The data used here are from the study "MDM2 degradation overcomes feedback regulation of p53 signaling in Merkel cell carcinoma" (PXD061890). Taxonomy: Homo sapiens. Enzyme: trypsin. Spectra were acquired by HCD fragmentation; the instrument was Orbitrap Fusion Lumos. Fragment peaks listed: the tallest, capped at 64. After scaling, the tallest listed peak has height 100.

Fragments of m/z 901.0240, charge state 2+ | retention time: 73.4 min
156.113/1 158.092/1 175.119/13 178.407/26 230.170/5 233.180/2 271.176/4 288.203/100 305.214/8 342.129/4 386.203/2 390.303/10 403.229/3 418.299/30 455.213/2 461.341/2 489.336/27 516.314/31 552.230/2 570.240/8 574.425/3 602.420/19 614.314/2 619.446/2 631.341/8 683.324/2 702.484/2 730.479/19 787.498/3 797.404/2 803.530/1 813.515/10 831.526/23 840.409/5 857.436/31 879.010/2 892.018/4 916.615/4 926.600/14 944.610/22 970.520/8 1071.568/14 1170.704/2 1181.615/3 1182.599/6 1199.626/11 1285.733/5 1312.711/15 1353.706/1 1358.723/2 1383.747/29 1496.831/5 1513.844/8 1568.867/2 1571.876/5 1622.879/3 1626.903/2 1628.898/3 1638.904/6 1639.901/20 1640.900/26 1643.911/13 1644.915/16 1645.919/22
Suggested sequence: (tmtpro)-LALQTIPEDLDLR
Est. probability: 0.99
Molecular formula: C74[13C]7H138N18[15N]2O25; Mass error: +0.9 ppm; Share of listed intensity explained: 75%; Observed mass: 1800.033 Da; Order taken from the database: P7-E8
Identified fragments:
* 175.119 = y1
* 288.203 = y2
* 403.229 = y3
* 516.314 = y4
* 631.341 = y5
* 857.436 = y7
* 970.520 = y8
* 1071.568 = y9
* 1199.626 = y10
* 1312.711 = y11
* 1383.747 = y12
* 418.299 = b1
* 489.336 = b2
* 602.420 = b3
* 730.479 = b4
* 831.526 = b5
* 944.610 = b6
* 1170.704 = b8
* 1285.733 = b9
* 1513.844 = b11
* 158.092 = y1-NH3
* 271.176 = y2-NH3
* 386.203 = y3-NH3
* 614.314 = y5-NH3
* 840.409 = y7-NH3
* 1181.615 = y10-H2O
* 1182.599 = y10-NH3
* 813.515 = b5-H2O
* 926.600 = b6-H2O
* 390.303 = a1
* 461.341 = a2
* 574.425 = a3
* 702.484 = a4
* 803.530 = a5
* 916.615 = a6
* 892.018 = precursor-H2O++
* 342.129 = internal PED
* 455.213 = internal IPED
* 570.240 = internal PEDLD
* 683.324 = internal PEDLDL
* 305.214 = tag ion